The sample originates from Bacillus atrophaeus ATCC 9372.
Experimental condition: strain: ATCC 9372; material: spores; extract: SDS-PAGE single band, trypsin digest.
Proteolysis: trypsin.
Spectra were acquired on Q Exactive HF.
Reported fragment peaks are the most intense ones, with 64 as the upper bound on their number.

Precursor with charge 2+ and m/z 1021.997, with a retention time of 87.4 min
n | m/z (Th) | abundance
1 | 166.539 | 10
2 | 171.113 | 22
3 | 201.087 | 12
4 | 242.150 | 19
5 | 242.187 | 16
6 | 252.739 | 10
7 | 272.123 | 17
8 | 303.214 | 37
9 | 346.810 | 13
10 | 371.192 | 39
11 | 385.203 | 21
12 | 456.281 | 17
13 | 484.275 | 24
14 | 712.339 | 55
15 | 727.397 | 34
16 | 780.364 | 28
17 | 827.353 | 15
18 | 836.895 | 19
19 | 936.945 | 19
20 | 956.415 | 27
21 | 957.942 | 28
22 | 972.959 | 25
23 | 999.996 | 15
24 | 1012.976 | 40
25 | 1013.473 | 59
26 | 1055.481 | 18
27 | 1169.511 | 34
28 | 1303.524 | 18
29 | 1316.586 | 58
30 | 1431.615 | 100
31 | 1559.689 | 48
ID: VAAELKDFNVEDYMDRK [99%]
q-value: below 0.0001 | Protein match: 3-oxoacyl-[acyl-carrier-protein] synthase 2 (BATR1942_03300, A0ABM5LV39) | Location: 50-66 | Observed mass: 2041.979 Da | Stretches of unproven order: V1-A2, E11-D12, Y13-D15, R16-K17
Peak identities:
171.11,b2
201.09,internal-AE
242.15,b3
242.19,internal-LK
272.12,internal-AAE
303.21,y2
371.19,b4
456.28,a5
484.28,b5
712.34,y5
727.40,b7
780.36,y12++
836.90,y13++
936.95,y15++
956.42,y7
1012.98,prec-H2O++
1013.47,prec-NH3++
1055.48,y8
1169.51,y9
1316.59,y10
1431.62,y11
1559.69,y12